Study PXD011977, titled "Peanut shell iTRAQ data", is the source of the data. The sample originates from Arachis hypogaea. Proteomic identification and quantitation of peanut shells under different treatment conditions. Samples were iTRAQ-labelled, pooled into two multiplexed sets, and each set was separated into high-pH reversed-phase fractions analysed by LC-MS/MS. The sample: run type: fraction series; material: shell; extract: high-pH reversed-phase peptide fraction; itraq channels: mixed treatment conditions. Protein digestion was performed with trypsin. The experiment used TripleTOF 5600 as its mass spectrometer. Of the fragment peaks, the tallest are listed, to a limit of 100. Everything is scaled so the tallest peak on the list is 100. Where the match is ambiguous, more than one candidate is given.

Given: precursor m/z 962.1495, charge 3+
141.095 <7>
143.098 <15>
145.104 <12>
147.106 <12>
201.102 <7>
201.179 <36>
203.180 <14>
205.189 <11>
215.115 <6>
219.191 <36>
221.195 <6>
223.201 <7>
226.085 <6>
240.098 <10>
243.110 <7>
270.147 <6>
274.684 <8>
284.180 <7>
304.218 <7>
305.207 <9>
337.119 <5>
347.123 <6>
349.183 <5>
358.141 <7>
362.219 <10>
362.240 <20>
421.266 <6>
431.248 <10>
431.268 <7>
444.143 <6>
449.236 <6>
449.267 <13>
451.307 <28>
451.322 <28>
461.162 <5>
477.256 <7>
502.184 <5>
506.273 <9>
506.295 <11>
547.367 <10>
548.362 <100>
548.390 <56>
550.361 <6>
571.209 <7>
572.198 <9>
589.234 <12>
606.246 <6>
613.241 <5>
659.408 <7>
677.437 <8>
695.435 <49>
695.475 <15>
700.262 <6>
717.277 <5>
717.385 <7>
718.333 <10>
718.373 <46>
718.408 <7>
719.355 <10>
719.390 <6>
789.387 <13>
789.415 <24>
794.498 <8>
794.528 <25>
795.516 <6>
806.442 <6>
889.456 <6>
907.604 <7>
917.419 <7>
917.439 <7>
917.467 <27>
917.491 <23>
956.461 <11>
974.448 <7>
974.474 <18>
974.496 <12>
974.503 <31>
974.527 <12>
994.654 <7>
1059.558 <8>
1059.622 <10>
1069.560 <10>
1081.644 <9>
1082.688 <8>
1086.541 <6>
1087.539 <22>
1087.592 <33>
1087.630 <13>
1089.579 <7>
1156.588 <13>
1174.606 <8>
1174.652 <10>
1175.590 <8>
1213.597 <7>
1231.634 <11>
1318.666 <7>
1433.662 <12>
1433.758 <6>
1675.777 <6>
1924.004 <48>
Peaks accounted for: 451.32 (y_1 +K[iTRAQ8plex]), 548.36 (y_2 +P), 695.44 (y_3 +F), 794.50 (y_4 +V), 907.60 (y_5 +L), 1081.64 (y_7 +SS), 362.24 (b_1 +[iTRAQ8plex]-G), 449.27 (b_2 +S), 506.30 (b_3 +G), 718.37 (b_5 +PD), 789.42 (b_6 +A), 917.47 (b_7 +Q), 974.47 (b_8 +G), 1174.61 (b_10 +IS), 1231.63 (b_11 +G), 1318.67 (b_12 +S), 1433.66 (b_13 +D), 1675.78 (b_15 +NQ), 677.44 (y_3-H2O), 431.25 (b_2-H2O), 956.46 (b_8-H2O), 1069.56 (b_9-H2O), 1156.59 (b_10-H2O), 1213.60 (b_11-H2O), 421.27 (a_2), 347.12 (int(SGSD))
Peptide candidates:
  [iTRAQ8plex]-GSGPDAQGISGSDNQQSSLVFPK[iTRAQ8plex] (very strong)
Intensity explained: 36%
Backbone bonds with an ion: 18 of 22
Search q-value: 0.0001
Organism: Arachis hypogaea
Residues the ladder does not order: P4-D5, I9-S10, N14-Q15